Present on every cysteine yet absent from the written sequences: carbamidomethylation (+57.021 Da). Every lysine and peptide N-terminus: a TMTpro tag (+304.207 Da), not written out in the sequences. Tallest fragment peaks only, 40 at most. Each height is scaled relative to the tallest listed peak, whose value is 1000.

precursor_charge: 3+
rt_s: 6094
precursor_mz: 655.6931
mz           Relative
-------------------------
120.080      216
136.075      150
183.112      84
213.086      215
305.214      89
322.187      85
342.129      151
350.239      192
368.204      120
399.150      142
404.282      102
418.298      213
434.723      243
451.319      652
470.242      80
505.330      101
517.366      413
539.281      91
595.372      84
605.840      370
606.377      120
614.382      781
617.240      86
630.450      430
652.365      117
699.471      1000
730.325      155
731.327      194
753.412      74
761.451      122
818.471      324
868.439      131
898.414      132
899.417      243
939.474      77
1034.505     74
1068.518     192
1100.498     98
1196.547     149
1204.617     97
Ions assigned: 451.319 y1 +K, 614.382 y2 +Y, 761.451 y3 +F, 818.471 y4 +G, 418.298 b1 +L, 517.366 b2 +V, 630.450 b3 +I, 1204.617 b8, 120.080 imm F, 136.075 imm Y, 305.214 tag ion
Possible identities:
- LVICP(+15.99)DEGFYK | 70%
Precursor neutral mass: 1964.057 Da

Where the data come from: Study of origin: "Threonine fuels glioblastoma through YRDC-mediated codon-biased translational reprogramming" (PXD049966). The sample was taken from Homo sapiens. Sample details: strain: GSC456; material: glioblastoma stem cells; health: glioblastoma; fraction: 04. Proteolysis was carried out with trypsin. The instrument in this experiment was Orbitrap Fusion Lumos; ions were fragmented by HCD.